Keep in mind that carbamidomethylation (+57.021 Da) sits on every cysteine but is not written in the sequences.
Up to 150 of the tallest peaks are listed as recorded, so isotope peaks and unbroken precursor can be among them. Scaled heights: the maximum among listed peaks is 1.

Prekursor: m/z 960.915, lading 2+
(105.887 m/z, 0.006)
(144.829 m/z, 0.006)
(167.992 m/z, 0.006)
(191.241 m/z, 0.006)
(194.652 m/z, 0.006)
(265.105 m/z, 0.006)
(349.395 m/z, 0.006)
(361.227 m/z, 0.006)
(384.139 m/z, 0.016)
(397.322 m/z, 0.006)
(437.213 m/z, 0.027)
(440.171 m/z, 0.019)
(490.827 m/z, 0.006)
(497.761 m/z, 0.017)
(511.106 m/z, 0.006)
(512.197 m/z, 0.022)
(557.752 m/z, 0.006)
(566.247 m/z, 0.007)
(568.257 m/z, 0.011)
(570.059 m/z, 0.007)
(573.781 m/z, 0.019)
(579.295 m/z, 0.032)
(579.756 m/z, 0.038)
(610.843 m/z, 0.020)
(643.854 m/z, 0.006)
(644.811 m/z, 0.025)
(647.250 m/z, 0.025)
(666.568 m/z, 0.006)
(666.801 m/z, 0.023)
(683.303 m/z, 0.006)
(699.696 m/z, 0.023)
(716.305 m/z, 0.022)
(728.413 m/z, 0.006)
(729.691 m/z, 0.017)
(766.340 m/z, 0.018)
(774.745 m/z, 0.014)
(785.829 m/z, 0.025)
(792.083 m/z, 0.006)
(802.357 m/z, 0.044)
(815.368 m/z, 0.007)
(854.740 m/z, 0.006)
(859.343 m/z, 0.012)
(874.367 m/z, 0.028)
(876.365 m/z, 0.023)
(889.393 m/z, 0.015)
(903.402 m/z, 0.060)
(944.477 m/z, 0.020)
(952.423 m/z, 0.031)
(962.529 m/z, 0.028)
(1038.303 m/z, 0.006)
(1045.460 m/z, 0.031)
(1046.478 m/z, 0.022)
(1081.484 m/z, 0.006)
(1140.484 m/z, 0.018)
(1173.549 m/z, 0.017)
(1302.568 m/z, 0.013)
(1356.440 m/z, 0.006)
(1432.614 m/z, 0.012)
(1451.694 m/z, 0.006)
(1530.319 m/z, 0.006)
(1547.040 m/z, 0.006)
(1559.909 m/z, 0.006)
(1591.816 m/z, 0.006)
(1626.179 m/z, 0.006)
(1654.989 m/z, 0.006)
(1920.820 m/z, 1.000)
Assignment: WMTAEEQAAHEAEFDR, 0.90
Chemical formula: C82H117N23O29S
Backbone bonds with an ion: 8 of 15
Observed mass: 1919.815 Da
Assignments: y3 at 437.213, y6 at 766.340, y7 at 903.402, y9 at 1045.460, y10 at 1173.549, y11 at 1302.568, y12++ at 716.305, y14++ at 802.357, b7 at 876.365, b7-NH3 at 859.343, precursor-NH3++ at 952.423, precursor at 1920.820

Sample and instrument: The sample derives from Caulobacter vibrioides NA1000. Experimental condition: strain: NA1000; medium: PYE. Enzymatic digestion was performed using trypsin. Run on timsTOF Pro.